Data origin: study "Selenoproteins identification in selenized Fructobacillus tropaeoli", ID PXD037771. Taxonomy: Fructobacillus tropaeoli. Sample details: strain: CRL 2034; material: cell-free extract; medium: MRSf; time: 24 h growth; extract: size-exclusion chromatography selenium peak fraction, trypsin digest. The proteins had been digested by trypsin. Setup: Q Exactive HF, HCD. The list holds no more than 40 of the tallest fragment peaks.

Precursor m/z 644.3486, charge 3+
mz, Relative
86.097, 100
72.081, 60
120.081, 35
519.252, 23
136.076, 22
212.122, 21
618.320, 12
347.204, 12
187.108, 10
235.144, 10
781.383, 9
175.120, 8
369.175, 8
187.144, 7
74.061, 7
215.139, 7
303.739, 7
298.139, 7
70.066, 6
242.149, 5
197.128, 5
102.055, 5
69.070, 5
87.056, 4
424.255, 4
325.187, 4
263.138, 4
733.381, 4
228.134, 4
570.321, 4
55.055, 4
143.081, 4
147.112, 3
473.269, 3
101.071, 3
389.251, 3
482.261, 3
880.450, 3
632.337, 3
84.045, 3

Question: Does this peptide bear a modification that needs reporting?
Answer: Nope.

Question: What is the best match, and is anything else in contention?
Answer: AAVQSLPAEAIVYVGDTAR, probability 99%

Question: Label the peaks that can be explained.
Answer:
imm(P)	70.066
imm(V)	72.081
imm(T)	74.061
imm(E-H2O)	84.045
imm(L/I)	86.097
imm(Q)	101.071
imm(E)	102.055
imm(Y)	136.076
b2	143.081
y1	175.120
internal-VQ	228.134
internal-VY-CO	235.144
b3	242.149
internal-VY	263.138
internal-PAE	298.139
y3	347.204
internal-PAEA	369.175
internal-PAEAI	482.261
y5	519.252
b6	570.321
y6	618.320
y7	781.383
y8	880.450

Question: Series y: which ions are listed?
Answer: y1, y3, y5, y6, y7 and y8.

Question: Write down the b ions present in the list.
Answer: b2, b3 and b6.

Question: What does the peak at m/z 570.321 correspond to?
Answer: The peak at m/z 570.321 is assigned to b6, which represents the first 6 residues (AAVQSL), charge 1+.

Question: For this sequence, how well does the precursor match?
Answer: Taking 644.3459 as the calculated m/z, the error equals +4.1 ppm.